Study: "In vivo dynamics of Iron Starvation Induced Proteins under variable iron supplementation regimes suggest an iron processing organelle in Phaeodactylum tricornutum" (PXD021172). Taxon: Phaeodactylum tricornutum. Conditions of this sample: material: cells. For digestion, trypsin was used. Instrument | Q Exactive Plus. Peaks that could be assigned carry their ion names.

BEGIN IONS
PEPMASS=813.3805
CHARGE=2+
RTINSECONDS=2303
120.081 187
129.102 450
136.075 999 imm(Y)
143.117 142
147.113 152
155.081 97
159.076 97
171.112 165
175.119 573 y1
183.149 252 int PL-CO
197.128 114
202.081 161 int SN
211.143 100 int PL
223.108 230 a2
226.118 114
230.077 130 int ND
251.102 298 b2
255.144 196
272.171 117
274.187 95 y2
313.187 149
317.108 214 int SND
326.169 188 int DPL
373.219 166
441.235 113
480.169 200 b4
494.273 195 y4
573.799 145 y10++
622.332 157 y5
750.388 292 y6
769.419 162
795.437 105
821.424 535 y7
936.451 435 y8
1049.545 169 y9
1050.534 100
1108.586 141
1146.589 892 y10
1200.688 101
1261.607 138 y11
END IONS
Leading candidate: YSNDPLDAQQGYVR - 99%
Chemical formula: C70H104N20O25
Theoretical neutral mass: 1624.7481 Da
Explained intensity: 69%
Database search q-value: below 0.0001
Stretches of unproven order: Y1-S2, G11-Y12